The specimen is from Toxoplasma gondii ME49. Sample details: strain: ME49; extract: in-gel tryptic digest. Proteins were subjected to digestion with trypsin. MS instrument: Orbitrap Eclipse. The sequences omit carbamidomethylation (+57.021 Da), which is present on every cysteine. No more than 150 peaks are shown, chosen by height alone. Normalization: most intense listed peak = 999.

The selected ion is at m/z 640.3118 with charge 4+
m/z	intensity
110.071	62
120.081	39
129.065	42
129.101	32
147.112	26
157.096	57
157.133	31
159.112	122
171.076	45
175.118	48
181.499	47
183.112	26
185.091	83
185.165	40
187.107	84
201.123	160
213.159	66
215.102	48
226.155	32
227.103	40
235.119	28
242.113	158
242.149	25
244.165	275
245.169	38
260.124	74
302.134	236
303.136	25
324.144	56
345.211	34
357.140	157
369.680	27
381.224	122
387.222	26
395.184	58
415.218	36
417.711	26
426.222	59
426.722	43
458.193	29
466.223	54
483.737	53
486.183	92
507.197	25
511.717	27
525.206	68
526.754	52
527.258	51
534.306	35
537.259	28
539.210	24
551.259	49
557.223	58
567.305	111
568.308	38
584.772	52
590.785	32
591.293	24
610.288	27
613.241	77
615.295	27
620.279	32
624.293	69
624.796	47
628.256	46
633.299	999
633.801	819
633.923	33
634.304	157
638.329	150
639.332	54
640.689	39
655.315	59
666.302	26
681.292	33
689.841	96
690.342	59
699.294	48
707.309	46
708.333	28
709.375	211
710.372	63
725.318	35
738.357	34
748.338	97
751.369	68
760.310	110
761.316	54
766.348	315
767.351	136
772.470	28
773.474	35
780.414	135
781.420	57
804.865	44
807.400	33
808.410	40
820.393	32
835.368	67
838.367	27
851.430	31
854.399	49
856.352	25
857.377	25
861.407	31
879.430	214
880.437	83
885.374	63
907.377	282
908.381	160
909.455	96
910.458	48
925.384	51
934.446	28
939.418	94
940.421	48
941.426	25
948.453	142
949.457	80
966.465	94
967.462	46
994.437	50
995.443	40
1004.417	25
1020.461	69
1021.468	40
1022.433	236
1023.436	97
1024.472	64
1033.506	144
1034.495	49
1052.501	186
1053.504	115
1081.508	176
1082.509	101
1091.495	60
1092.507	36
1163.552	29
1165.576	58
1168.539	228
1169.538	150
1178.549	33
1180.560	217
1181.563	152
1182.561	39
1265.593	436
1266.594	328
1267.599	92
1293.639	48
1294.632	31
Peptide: GALGDHSQISVDIPSGDEAAAWHPK (99%)
Monoisotopic mass: 2557.2197 Da
Error: -0.6 ppm
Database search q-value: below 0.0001
Fragment ions:
147.112,y1+
244.165,y2+
381.224,y3+
567.305,y4+
709.375,y6+
780.414,y7+
909.455,y8+
1024.472,y9+
1081.508,y10+
1168.539,y11+
584.772,y11++
1265.593,y12+
633.299,y12++
689.841,y13++
129.065,b2+
242.149,b3+
551.259,b6+
766.348,b8+
879.430,b9+
966.465,b10+
483.737,b10++
1180.560,b12+
590.785,b12++
1293.639,b13+
129.101,y1-H2O+
226.155,y2-H2O+
624.293,y12-H2O++
738.357,y14-H2O++
620.279,b7-H2O+
748.338,b8-H2O+
948.453,b10-H2O+
157.096,PS-CO internal
159.112,SV-CO internal
183.112,IS-H2O internal
185.091,PS internal
187.107,SV internal
201.123,IS internal
215.102,VD internal
235.119,HP internal
242.113,PSG internal
302.134,SVD internal
324.144,WH internal
357.140,PSGD internal
395.184,AWH internal
415.218,ISVD internal
486.183,PSGDE internal
557.223,PSGDEA internal
110.071,imm. H
245.169,y2+ iso1
303.136,SVD internal iso1
568.308,y4+ iso1
624.796,y12-H2O++ iso1
633.801,y12++ iso1
634.304,y12++ iso2
690.342,y13++ iso1
710.372,y6+ iso1
767.351,b8+ iso1
781.420,y7+ iso1
880.437,b9+ iso1
910.458,y8+ iso1
949.457,b10-H2O+ iso1
967.462,b10+ iso1
1082.509,y10+ iso1
1169.538,y11+ iso1
1181.563,b12+ iso1
1182.561,b12+ iso2
1266.594,y12+ iso1
1267.599,y12+ iso2
1294.632,b13+ iso1